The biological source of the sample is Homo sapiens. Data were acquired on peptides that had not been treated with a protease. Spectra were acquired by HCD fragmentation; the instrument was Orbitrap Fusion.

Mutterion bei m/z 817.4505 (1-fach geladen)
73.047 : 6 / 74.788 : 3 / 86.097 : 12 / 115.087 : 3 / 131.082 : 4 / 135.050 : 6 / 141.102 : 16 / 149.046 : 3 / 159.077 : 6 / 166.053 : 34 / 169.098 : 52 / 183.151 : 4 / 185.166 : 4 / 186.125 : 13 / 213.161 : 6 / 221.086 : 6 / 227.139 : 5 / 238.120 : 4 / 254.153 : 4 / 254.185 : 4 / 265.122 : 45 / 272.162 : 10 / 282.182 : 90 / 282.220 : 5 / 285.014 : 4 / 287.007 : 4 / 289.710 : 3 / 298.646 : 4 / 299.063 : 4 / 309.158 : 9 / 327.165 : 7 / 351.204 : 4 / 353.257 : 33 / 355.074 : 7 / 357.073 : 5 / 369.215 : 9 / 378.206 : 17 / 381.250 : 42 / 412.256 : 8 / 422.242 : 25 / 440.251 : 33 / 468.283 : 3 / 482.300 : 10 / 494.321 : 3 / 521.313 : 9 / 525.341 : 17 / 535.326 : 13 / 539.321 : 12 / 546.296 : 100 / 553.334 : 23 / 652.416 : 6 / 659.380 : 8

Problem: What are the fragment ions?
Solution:
* 86.097 = L/I immonium
* 131.082 = a2
* 141.102 = int(PA-28)
* 159.077 = b2
* 166.053 = y1
* 169.098 = int(PA)
* 185.166 = int(LV-28)
* 213.161 = int(LV)
* 265.122 = y2
* 272.162 = b3
* 282.182 = int(ALP)
* 351.204 = b4-18
* 369.215 = b4
* 378.206 = y3
* 381.250 = int(PALV)
* 412.256 = a5
* 422.242 = b5-18
* 440.251 = b5
* 482.300 = y5-64
* 525.341 = a6
* 535.326 = b6-18
* 546.296 = y5
* 553.334 = b6
* 659.380 = y6

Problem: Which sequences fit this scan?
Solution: SALPALVM[Oxidation]
Assignment confidence: 99%